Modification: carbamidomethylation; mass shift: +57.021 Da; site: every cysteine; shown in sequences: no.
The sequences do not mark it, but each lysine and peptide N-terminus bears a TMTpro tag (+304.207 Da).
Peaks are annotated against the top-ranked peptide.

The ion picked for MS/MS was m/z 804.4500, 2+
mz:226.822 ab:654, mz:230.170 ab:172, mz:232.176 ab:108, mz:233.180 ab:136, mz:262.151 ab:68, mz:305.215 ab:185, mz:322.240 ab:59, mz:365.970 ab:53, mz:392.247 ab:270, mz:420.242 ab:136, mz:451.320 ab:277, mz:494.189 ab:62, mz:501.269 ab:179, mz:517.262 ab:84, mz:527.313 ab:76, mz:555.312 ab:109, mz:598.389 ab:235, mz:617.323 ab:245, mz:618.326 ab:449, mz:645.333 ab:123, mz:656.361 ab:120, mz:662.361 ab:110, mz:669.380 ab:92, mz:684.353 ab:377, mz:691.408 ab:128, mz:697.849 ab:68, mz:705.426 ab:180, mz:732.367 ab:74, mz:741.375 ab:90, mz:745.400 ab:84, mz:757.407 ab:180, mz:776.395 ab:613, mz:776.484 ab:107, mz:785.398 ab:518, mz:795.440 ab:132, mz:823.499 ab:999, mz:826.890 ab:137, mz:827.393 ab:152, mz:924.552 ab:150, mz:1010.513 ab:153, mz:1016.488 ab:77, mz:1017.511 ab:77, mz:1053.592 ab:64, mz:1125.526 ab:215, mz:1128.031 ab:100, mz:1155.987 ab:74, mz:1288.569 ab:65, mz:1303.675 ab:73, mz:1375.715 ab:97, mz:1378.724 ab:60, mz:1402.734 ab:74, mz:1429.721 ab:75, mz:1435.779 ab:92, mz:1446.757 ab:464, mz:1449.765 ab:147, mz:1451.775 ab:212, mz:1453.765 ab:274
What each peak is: 823.50 [y4] | 785.40 [b4] | 684.35 [b3] | 451.32 [y1] | 392.25 [b1] | 598.39 [y2] | 305.22 [tag ion] | 757.41 [a4] | 1010.51 [b6] | 924.55 [y5] | 795.44 [prec-H2O^2+] | 656.36 [a3] | 555.31 [b2] | 527.31 [a2] | 1053.59 [y6]
Peptide call: SYETPQFK (99%)
Chemical formula: C62[13C]14H116N12[15N]4O21
Theoretical neutral mass: 1606.8852 Da
Mass error: +0.2 ppm
Intensity explained: 37%
Protein match: Probable Enterochelin esterase (Bd1622, Q6MMK6)
Residues: 12-19
Protein's organism: Bdellovibrio bacteriovorus
Measured neutral mass: 1606.885 Da

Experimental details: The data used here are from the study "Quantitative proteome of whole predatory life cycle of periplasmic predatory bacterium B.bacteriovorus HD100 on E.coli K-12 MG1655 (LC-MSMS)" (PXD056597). Source species: Bdellovibrio bacteriovorus HD100. Recorded for this sample: strain: HD100 and K-12 MG1655; material: cell pellet; genotype: wild type; medium: Ca/HEPES buffer. The digest was prepared with trypsin. Spectra were acquired on Orbitrap Fusion Lumos.